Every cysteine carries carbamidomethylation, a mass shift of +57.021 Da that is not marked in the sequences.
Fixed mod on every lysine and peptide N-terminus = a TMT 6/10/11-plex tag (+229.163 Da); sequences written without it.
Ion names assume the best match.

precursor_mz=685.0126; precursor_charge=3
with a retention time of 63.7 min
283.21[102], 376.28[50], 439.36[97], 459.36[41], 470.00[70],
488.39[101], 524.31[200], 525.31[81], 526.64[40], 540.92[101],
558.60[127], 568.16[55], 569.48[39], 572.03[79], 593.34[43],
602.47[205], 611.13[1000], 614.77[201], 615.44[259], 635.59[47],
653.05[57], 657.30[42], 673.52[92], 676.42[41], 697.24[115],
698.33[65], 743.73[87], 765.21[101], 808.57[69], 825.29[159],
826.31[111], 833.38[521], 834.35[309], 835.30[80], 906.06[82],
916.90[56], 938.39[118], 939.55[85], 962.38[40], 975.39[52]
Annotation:
439.36	y3
524.31	b2
525.31	b2 13C
558.60	b8²⁺
568.16	y4
593.34	a3
611.13	y10²⁺
614.77	b9²⁺
697.24	y5
698.33	y5 13C
743.73	b11²⁺
765.21	y13²⁺
825.29	y6
833.38	b5
834.35	b5 13C
938.39	y7
939.55	y7 13C
Top candidate: FFPPDPGQLQEEYTR
Estimated confidence: 99%
Formula: C92[13C]4H138N21[15N]O28; Calculated mass: 2052.0155 Da; Error: +0.2 ppm; Matched intensity: 64%; Backbone bonds with an ion: 7 of 14; Protein: FERM, ARHGEF and pleckstrin domain-containing protein 2 (FARP2, O94887)

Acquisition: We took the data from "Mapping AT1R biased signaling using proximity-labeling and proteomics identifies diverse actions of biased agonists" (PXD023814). Sample origin: Homo sapiens. The digest was prepared with trypsin. The method of fragmentation was CID. Fragment m/z values are accurate only to about 0.5.